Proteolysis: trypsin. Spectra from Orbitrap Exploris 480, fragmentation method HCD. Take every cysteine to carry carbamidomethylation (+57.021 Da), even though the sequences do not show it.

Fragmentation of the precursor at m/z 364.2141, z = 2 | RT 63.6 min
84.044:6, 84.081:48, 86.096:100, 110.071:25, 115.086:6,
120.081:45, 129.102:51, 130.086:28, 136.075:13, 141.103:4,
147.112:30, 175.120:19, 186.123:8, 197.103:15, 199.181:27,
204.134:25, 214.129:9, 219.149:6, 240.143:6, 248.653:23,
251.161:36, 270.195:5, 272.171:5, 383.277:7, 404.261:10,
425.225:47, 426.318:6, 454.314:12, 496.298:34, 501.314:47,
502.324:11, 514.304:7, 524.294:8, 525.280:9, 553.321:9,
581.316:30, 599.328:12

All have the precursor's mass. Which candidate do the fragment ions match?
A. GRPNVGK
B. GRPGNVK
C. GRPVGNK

(A)

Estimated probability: 0.95
Peak labels: {"147.112": "y1", "204.134": "y2", "514.304": "y5", "214.129": "b2", "425.225": "b4", "524.294": "b5", "581.316": "b6", "129.102": "y1-H2O", "130.086": "y1-NH3", "186.123": "y2-H2O", "197.103": "b2-NH3", "496.298": "a5", "553.321": "a6", "84.081": "imm K-NH3"}